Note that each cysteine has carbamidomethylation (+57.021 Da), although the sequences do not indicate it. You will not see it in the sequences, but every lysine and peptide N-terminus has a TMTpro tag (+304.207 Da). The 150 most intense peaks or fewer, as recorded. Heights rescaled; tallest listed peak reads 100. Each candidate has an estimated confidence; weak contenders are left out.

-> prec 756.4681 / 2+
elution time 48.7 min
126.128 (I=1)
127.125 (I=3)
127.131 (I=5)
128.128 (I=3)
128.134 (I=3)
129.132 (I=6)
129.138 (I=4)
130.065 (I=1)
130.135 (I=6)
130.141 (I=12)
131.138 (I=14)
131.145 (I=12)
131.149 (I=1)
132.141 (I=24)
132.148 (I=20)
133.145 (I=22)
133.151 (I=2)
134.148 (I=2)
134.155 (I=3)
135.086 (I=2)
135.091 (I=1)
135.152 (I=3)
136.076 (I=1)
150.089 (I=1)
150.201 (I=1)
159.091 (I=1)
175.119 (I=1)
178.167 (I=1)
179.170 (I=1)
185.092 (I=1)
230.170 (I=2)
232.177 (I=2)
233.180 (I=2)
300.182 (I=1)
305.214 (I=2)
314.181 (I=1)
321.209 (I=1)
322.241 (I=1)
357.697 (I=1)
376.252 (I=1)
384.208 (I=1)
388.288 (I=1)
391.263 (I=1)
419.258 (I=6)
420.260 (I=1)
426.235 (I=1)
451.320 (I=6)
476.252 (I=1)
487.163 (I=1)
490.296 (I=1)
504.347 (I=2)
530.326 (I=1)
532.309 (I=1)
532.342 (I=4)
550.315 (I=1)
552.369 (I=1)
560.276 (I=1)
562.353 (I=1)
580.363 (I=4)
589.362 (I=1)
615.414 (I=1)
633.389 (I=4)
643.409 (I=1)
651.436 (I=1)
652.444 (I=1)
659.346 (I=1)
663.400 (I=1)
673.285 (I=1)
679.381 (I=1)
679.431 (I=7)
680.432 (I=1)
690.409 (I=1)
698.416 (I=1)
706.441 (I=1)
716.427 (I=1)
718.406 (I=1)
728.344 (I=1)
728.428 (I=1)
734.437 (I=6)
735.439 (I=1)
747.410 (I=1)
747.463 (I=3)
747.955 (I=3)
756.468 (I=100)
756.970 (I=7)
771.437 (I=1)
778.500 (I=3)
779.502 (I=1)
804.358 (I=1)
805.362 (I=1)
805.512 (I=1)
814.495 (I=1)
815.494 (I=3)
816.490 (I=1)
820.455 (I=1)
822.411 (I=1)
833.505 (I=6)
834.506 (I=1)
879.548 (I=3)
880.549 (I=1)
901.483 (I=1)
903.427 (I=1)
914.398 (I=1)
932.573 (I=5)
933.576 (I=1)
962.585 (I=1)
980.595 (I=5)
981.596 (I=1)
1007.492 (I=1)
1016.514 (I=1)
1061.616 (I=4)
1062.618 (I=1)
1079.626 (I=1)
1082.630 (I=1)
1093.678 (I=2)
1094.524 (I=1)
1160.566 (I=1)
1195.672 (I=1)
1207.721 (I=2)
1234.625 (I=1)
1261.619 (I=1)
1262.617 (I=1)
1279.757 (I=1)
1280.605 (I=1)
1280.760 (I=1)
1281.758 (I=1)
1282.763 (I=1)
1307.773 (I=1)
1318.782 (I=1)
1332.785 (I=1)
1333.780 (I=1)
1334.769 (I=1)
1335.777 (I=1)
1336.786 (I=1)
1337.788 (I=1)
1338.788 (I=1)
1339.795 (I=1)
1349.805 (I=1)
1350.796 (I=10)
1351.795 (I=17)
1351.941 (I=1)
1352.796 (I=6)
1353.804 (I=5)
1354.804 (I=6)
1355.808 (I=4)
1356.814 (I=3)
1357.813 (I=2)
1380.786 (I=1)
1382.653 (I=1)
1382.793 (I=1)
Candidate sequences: {"NITTVVEK": "99%"}
PTMs: only the fixed ones
Formula: C55[13C]14H120N12[15N]4O20
Mass error: +0.0 ppm
Share of listed intensity explained: 77%
Cleavages seen: 7 of 7
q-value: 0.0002
Taxon: Mus musculus
Order taken from the database: none
Peak labels:
126.128 tag reporter
127.125 tag reporter
127.131 tag reporter
128.128 tag reporter
128.134 tag reporter
129.132 tag reporter
129.138 tag reporter
130.135 tag reporter
130.141 tag reporter
131.138 tag reporter
131.145 tag reporter
131.149 tag reporter
132.141 tag reporter
132.148 tag reporter
133.145 tag reporter
133.151 tag reporter
134.148 tag reporter
134.155 tag reporter
135.152 tag reporter
305.214 cleaved tag
391.263 a1
419.258 b1
420.260 b1 iso1
451.320 y1
504.347 a2
532.342 b2
562.353 y2-H2O
580.363 y2
633.389 b3
679.431 y3
680.432 y3 iso1
706.441 a4
716.427 b4-H2O
734.437 b4
735.439 b4 iso1
747.463 parent-H2O 2+
747.955 parent-NH3 2+
756.468 parent 2+
756.970 parent 2+ iso1
778.500 y4
779.502 y4 iso1
805.512 a5
815.494 b5-H2O
833.505 b5
834.506 b5 iso1
879.548 y5
880.549 y5 iso1
932.573 b6
933.576 b6 iso1
962.585 y6-H2O
980.595 y6
981.596 y6 iso1
1061.616 b7
1062.618 b7 iso1
1093.678 y7
Likely co-fragmented peptide: NAHSATTWSGQYVGGAEAR, 3+, precursor 756.38. Ions: y1 175.119, b2 490.296, y6 560.276, y7 659.346, y8 822.411, y10 1007.492, y11 1094.524, y12 1280.605

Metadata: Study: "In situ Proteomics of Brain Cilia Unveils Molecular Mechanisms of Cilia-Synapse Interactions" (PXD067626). Sample: Mus musculus. Sample details: extract: streptavidin-enriched biotinylated proteins; fraction: fraction 6. Cleavage enzyme: trypsin. How were the ions fragmented? By HCD.